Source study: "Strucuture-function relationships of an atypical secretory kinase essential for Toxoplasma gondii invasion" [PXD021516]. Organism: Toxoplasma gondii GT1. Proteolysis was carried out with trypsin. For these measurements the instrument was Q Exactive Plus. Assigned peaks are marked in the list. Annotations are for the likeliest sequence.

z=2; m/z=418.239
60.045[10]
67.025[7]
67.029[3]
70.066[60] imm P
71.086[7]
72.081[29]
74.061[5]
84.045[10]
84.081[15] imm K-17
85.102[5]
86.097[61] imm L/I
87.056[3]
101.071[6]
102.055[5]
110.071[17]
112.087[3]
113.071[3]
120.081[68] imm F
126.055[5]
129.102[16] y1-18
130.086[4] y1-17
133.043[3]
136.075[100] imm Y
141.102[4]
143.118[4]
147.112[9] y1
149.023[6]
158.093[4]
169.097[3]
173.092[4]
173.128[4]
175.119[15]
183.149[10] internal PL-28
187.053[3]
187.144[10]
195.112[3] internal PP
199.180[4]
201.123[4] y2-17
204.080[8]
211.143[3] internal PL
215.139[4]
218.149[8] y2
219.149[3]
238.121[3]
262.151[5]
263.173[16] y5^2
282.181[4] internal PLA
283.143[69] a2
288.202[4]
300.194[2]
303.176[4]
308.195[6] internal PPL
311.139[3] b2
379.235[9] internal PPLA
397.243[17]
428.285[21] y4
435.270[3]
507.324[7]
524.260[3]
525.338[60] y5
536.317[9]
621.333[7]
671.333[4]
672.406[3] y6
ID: YFPPLAK 95%
Matched intensity: 68%
Backbone bonds with an ion: 5 of 6
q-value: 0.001
Species: Toxoplasma gondii
Precursor neutral mass: 834.463 Da
Stretches of unproven order: P4-L5